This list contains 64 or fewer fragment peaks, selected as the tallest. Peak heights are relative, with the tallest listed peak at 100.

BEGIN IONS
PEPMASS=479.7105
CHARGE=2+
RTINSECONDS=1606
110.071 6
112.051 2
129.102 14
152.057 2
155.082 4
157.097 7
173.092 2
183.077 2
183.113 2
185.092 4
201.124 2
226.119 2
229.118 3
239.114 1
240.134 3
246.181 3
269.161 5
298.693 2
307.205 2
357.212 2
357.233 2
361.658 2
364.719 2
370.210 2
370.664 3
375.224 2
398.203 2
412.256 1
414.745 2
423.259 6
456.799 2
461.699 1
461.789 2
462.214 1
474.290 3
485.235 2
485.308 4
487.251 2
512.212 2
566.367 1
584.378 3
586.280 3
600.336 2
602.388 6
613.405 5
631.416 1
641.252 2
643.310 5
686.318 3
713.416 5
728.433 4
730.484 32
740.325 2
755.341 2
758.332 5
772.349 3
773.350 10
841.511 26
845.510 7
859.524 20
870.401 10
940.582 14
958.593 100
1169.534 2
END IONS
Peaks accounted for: {"269.16": "y2", "370.21": "y3", "485.24": "y4", "586.28": "y5", "643.31": "y6", "758.33": "y7", "740.33": "y7-H2O", "370.66": "y7-H2O(2+)", "183.08": "b2-H2O", "173.09": "a2", "110.07": "imm(H)"}
Sequences that fit:
#1 EADGTDTHL 0.90
Modifications: none | Chemical formula: C38H59N11O18 | Calculated mass: 957.4040 Da | Mass error: +2.6 ppm | Matched intensity: 10% | Cleavages seen: 6 of 8 | Taxon: Homo sapiens | Residues whose order the peaks leave open: E1-A2, H8-L9

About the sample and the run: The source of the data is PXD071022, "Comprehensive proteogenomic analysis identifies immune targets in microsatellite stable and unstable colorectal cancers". Organism of origin: Homo sapiens. The sample: material: primary tumor tissue (rectum); clinical group: rectum adenocarcinoma; extract: HLA class I peptides (W6/32 immunoprecipitation). Which protease was used? None; the peptides were measured undigested. The instrument in this experiment was Orbitrap Ascend.